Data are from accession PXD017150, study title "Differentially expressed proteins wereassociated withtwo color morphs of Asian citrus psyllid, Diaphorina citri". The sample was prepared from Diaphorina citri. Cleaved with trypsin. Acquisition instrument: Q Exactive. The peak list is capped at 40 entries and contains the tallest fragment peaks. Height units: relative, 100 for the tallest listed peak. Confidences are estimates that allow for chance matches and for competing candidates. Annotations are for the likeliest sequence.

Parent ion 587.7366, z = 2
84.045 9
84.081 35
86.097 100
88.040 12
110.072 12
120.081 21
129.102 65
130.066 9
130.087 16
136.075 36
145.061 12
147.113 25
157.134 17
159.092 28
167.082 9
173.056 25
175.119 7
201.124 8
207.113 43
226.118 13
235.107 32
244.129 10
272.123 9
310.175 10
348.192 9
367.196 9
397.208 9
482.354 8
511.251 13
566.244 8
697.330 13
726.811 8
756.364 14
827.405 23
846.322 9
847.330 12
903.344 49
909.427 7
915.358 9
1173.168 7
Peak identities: 147.113 -> y1; 310.175 -> y2; 397.208 -> y3; 511.251 -> y4; 697.330 -> y5; 846.322 -> y6; 903.344 -> y7; 173.056 -> b2; 272.123 -> b3; 129.102 -> y1-18; 130.087 -> y1-17; 88.040 -> a1; 145.061 -> a2; 244.129 -> a3; 84.081 -> Imm-K-17; 136.075 -> Imm-Y; 159.092 -> Imm-W
Proposed sequence: DGVGC(mmts)WNSYK
Assignment confidence: 0.99
Modified residues: methylthio (MMTS) blocking on C5
Formula: C50H71N13O16S2
Calculated mass: 1173.4583 Da
Precursor mass error: +0.3 ppm
Bond coverage: 8 of 9